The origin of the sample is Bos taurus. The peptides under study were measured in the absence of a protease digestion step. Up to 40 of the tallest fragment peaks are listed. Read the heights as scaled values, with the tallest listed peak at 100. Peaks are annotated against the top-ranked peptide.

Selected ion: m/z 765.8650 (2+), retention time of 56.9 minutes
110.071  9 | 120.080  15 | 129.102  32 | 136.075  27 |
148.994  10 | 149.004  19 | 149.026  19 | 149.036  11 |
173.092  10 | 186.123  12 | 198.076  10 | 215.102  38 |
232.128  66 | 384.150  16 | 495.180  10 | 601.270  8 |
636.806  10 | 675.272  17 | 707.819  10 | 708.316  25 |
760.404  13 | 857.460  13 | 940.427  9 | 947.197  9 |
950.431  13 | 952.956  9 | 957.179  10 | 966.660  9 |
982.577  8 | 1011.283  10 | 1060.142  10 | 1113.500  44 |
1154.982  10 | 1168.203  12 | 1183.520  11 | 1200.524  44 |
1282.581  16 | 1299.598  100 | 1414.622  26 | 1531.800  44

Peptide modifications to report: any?
None to report.

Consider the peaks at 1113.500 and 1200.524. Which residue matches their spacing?
The separation is 87.024, consistent with serine (S) at residue mass 87.032.

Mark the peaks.
232.128: y2
384.150: b4
675.272: b6
950.431: b8
1113.500: b9
1200.524: b10
1299.598: b11
215.102: y2-NH3
495.180: b5-NH3
1282.581: b11-NH3
120.080: imm. F
136.075: imm. Y

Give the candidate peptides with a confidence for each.
GPNDQYKFYSVNV, probability 99%

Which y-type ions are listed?
y2.

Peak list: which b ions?
b4, b6, b8, b9, b10 and b11.

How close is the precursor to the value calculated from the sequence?
We calculate m/z 765.8648, so the error is +0.3 ppm.